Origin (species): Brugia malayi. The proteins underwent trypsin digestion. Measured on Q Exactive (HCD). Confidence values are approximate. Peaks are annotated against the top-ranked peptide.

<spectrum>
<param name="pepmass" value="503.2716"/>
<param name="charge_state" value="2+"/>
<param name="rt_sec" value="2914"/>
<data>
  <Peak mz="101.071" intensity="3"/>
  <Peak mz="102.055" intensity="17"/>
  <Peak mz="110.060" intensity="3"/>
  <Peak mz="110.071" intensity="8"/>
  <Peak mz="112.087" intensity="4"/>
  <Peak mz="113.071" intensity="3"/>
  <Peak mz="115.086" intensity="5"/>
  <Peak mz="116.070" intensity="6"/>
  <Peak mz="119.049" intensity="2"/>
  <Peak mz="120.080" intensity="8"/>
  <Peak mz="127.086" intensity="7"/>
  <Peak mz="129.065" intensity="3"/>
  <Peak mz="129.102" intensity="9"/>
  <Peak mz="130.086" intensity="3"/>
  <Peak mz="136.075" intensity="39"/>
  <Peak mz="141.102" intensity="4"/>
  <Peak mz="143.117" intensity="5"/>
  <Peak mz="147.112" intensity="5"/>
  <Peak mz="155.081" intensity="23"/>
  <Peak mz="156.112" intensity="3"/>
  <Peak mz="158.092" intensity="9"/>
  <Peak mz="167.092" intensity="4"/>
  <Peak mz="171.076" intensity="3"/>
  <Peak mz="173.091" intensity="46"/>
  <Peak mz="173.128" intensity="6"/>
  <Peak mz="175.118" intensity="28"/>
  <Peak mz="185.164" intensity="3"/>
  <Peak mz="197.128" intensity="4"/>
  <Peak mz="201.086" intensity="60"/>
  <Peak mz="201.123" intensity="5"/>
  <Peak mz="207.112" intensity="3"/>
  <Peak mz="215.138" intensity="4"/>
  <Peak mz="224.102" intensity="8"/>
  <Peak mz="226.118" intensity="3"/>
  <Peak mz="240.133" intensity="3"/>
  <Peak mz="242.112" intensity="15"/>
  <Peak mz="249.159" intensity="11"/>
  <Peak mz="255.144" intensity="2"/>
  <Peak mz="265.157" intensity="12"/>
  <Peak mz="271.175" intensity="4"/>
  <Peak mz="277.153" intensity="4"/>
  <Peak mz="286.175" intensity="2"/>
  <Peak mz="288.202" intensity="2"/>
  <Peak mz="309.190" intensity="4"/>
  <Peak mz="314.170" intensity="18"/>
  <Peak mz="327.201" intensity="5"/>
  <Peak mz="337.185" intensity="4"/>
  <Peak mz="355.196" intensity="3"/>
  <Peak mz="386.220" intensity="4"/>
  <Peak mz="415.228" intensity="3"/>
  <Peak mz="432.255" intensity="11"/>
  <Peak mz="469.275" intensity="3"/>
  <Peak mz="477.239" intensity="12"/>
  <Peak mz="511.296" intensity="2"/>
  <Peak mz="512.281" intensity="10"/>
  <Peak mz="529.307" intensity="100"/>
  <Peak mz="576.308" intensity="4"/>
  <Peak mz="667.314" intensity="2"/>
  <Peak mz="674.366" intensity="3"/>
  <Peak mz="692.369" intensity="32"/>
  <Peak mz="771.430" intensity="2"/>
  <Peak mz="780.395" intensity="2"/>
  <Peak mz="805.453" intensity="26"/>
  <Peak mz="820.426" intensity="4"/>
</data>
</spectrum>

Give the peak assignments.
imm(E) 102.055; imm(R-NH3) 112.087; int PG-CO 127.086; imm(Y) 136.075; int PG 155.081; y_1-NH3 158.092; a_2 173.091; int SL-CO 173.128; y_1 175.118; b_2 201.086; int SL 201.123; int PGS-H2O 224.102; int PGS 242.112; int IY-CO 249.159; y_5++ 265.157; y_2-NH3 271.175; int IY 277.153; a_3 286.175; y_2 288.202; b_3 314.170; int PGSL 355.196; y_4-NH3 415.228; y_4 432.255; y_5-H2O 511.296; y_5-NH3 512.281; y_5 529.307; y_6 692.369; y_7 805.453

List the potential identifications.
1. AEIYPGSLR - 99%

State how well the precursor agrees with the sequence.
With a calculated m/z of 503.2718, the error comes to -0.4 ppm.

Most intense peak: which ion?
At m/z 529.307 the ion is y_5, which denotes the last 5 residues (PGSLR), charge 1+.

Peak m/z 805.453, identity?
At m/z 805.453 the ion is y_7, which denotes the last 7 residues (IYPGSLR), charge 1+.